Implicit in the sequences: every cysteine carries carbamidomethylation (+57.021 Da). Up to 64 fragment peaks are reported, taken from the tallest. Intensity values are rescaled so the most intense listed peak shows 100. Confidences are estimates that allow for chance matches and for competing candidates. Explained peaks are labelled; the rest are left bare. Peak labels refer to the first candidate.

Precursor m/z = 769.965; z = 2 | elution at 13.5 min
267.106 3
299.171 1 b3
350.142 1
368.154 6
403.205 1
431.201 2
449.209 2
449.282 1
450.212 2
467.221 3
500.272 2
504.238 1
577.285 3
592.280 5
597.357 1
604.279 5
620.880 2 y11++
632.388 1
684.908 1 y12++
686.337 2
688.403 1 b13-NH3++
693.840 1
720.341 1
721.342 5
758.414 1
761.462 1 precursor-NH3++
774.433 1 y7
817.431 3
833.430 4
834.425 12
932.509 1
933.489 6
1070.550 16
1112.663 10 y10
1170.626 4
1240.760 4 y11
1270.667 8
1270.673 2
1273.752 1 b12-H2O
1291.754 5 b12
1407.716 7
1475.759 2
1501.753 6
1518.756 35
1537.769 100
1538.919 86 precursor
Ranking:
- GLQKPLKQPTTVTK [fairly confident]
Molecular formula: C69H123N19O20
Calculated monoisotopic mass: 1537.9192 Da
Protein: Uncharacterized LOC116054692 (LOC116054692, A0A8C9Y2M6)
Precursor neutral mass: 1537.915 Da
Order not fixed by the main ion series: G1-L2, P5-K7, Q8-V12, T13-K14

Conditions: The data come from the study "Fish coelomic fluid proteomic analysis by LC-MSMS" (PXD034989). Protease for the digest: trypsin. Data acquired on timsTOF Pro.